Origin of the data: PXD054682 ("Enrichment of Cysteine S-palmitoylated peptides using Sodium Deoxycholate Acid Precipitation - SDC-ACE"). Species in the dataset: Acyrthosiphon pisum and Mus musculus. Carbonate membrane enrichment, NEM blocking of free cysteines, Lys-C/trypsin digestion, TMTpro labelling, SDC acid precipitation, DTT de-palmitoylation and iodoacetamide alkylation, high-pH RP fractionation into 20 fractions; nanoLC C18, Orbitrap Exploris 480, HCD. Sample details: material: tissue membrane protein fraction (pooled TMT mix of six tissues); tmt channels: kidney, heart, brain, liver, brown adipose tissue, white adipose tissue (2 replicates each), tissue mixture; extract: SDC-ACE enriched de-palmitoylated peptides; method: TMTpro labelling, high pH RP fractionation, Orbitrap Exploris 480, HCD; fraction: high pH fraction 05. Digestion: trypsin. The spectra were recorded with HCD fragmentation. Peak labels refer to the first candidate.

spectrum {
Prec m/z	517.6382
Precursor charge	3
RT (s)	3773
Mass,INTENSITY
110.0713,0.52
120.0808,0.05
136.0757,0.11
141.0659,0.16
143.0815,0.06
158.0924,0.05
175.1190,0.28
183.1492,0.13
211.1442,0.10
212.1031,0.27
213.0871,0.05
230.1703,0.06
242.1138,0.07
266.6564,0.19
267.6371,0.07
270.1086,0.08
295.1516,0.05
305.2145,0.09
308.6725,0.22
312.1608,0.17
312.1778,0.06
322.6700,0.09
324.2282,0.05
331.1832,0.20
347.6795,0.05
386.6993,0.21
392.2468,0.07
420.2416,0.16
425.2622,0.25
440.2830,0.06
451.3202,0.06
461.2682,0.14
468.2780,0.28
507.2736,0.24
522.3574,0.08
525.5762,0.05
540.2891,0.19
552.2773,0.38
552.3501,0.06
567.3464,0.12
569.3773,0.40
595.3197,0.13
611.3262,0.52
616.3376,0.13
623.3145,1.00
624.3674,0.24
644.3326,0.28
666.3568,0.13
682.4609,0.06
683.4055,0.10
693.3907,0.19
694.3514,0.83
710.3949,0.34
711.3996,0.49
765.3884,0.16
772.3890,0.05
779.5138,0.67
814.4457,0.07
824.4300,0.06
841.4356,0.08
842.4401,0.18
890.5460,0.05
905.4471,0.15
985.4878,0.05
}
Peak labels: imm. H at 110.0713; y1-NH3 at 158.0924; y1 at 175.1190; cleaved tag at 305.2145; b3(2+) at 322.6700; int LPL at 324.2282; b4(2+) at 386.6993; a1 at 392.2468; b1 at 420.2416; b2 at 507.2736; b7(2+) at 540.2891; y5-NH3 at 552.3501; y5 at 569.3773; a3 at 616.3376; b3 at 644.3326; y6 at 682.4609; b4 at 772.3890; y7 at 779.5138; y8-NH3 at 890.5460
Matches:
1. [TMTpro]-DSHQPLPLLAR (confidence 0.99)
Precursor error: +1.7 ppm
Cleavages seen: 8 of 10
Protein match: Dual specificity protein phosphatase 15 (Dusp15, Q8R4V2)
Taxon: Mus musculus
Precursor neutral mass: 1549.893 Da
Order taken from the database: L8-A10
Likely co-fragmented peptide: [TMTpro]-YVGSMVADIHR/3 at m/z 517.95, with y2 at 312.1778; y3 at 425.2622; b2 at 567.3464; y5 at 611.3262; b3 at 624.3674; y6 at 710.3949; b4 at 711.3996; y7 at 841.4356; b5 at 842.4401; y9 at 985.4878